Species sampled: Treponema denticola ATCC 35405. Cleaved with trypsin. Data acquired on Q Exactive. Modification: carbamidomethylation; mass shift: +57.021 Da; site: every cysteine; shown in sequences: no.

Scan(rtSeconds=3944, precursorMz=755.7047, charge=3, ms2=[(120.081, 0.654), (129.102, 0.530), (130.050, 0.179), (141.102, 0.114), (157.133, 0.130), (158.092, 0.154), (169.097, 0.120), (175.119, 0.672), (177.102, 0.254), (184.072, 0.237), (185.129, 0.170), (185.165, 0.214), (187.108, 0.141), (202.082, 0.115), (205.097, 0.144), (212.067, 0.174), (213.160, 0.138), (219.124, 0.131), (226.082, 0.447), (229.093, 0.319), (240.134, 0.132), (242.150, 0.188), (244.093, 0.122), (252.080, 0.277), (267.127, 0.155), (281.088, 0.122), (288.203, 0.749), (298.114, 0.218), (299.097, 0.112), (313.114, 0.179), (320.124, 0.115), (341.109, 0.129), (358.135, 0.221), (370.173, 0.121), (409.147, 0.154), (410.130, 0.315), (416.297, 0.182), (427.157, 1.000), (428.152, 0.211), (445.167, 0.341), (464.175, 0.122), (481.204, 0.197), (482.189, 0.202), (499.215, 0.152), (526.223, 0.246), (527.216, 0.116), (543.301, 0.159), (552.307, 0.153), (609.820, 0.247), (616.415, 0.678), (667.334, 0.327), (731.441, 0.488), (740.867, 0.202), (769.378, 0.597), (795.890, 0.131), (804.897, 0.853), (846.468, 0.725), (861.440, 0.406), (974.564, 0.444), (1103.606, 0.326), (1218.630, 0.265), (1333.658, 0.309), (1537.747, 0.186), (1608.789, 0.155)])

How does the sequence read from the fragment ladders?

Precursor neutral mass is 2264.092 Da (m/z 755.7047, charge state 3+).

The y ladder begins at 19.018 (water plus a proton) and is read from the C-terminus:
y1 175.119: +156.101 = R
y2 288.203: +113.084 = L/I
y3 416.297: +128.094 = K
y5 616.415: +200.118 = a mass that would fit L/I + S, or T + V
y6 731.441: +115.026 = D
y7 846.468: +115.027 = D
y8 974.564: +128.096 = K
y9 1103.606: +129.042 = E
y10 1218.630: +115.024 = D
y11 1333.658: +115.028 = D
y13 1537.747: +204.089 = a mass that would fit F + G
y14 1608.789: +71.042 = A
The whole peptide (MH+) lies 656.31 above the last y ion, matching a stretch of undetermined residues

b-ion ladder, read starting at the N-terminus, from a single proton (1.007):
b1 130.050: +129.043 = tentatively E
b2 244.093: +114.043 = N
b3 358.135: +114.042 = N
b4 445.167: +87.032 = S

From b 445.167, y 1608.789 and the neutral mass: 212.15 = a mass that would fit L/I + V

Partial sequence: [129.043 Da]NNS[212.15 Da]A[204.089 Da]DDEKDD[200.118 Da]KLR. L stands for leucine or isoleucine, which have the same mass.

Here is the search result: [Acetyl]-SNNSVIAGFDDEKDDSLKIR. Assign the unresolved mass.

129.043: [Acetyl]-S, 129.043 by calculation
212.15: VI, 212.152 by calculation
204.089: GF, 204.090 by calculation
200.118: SL, 200.116 by calculation
Calculated mass 2264.092 Da; observed 2264.092 Da.

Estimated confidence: high
Marked peaks: b4-H2O at 427.16 | y14^2+ at 804.90 | y2 at 288.20 | y7 at 846.47 | y5 at 616.42 | y1 at 175.12 | immonium F at 120.08 | y13^2+ at 769.38 | y6 at 731.44 | b2-H2O at 226.08 | y8 at 974.56 | y15^2+ at 861.44 | b4 at 445.17 | y11^2+ at 667.33 | y9 at 1103.61 | internal NN at 229.09 | y11 at 1333.66 | y10 at 1218.63 | internal GF-CO at 177.10 | y10^2+ at 609.82 | b5-H2O at 526.22 | internal NS-H2O at 184.07 | b3 at 358.14 | internal VI-CO at 185.17 | y12^2+ at 740.87 | internal IAG at 242.15 | y13 at 1537.75 | y3 at 416.30 | b1 at 130.05 | internal IA at 185.13 | y9-H2O^2+ at 543.30 | y14 at 1608.79 | y1-NH3 at 158.09 | y9^2+ at 552.31 | internal GF at 205.10 | internal SV at 187.11 | internal VI at 213.16 | y14-H2O^2+ at 795.89 | internal IA-CO at 157.13 | b3-NH3 at 341.11 | b2 at 244.09 | internal SV-H2O at 169.10 | internal GFD at 320.12 | internal NS at 202.08